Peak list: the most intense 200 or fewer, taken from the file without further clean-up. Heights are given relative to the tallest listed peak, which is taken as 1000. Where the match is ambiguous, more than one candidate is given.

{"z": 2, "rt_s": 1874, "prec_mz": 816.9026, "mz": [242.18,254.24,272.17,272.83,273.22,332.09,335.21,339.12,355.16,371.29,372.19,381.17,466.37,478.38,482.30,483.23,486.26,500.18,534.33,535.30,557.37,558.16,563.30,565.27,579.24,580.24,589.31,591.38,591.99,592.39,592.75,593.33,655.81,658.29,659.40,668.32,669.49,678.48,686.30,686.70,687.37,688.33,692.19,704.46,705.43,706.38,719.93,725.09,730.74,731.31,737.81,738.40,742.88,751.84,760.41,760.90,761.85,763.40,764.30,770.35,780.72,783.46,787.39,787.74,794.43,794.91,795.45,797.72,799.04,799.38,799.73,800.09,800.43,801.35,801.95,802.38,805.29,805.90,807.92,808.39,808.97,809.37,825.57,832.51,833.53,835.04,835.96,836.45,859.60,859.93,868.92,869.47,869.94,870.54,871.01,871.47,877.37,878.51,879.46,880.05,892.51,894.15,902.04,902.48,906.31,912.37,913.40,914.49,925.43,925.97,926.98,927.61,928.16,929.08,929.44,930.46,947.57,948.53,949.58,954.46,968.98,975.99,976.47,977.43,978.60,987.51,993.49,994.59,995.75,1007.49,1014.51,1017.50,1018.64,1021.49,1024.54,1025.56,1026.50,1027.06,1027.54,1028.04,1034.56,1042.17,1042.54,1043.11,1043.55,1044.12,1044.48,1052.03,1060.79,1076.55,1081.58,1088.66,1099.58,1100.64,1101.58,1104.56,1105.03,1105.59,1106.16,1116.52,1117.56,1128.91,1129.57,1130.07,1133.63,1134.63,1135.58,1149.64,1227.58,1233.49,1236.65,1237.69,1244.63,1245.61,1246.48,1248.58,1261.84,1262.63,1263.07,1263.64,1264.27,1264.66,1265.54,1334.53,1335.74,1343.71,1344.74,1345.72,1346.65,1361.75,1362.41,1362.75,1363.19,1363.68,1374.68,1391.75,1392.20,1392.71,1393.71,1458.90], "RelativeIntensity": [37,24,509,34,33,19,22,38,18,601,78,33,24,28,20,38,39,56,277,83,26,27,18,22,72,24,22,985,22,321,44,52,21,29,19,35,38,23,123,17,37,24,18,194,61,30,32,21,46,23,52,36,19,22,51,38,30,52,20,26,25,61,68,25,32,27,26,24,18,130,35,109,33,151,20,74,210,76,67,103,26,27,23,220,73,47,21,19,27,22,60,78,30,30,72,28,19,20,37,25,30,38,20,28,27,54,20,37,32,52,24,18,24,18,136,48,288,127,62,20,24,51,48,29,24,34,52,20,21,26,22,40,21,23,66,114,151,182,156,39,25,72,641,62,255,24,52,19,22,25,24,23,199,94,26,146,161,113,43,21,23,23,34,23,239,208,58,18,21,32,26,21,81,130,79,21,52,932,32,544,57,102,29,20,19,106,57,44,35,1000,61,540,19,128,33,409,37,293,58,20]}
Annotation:
y(2)	272.17
y(4)	534.33
y(5)	591.38
y(6)	704.46
y(7)	832.51
y(8)	947.57
y(9)	1133.63
y(10)	1262.63
y(11)	1391.75
b(2)	242.18
b(5)	686.30
b(6)	801.35
b(7)	929.44
b(8)	1042.54
b(9)	1099.58
b(11)	1361.75
y(2)-H2O	254.24
y(11)-NH3	1374.68
b(4)-H2O	482.30
b(4)-NH3	483.23
b(5)-H2O	668.32
b(6)-H2O	783.46
b(8)-H2O	1024.54
b(8)-NH3	1025.56
b(9)-H2O	1081.58
b(11)-H2O	1343.71
y(3) or b(3)	371.29
b(10)-H2O or y(10)-H2O	1244.63
b(10)-NH3 or y(10)-NH3	1245.61
y(4) 13C	535.30
y(6) 13C	705.43
y(7) 13C	833.53
y(8) 13C	948.53
b(9) 13C	1100.64
y(9) 13C	1134.63
Peptide: IQEEWDQIGYVPR [99%]
PTMs: none; Chemical formula: C74H109N19O23; Precursor error: -2.3 ppm; Matched intensity: 49%; Backbone bonds with an ion: 9 of 12; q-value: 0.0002; Order not shown by the fragments: I1-Q2, Y10-V11, P12-R13

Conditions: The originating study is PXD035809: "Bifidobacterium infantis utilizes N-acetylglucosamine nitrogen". Species listed for the study: Bifidobacterium longum subsp. infantis and Bifidobacterium longum subsp. infantis ATCC 15697 = JCM 1222 = DSM 20088. Sample conditions: strain: ATCC 15697 (UMA 272); material: cells; medium: modified MRS with L-cysteine 0.03% only; time: mid-exponential phase. Digestion protease: trypsin. Instrument: Orbitrap Fusion. Low-resolution MS/MS; allow 0.5 m/z on fragment masses.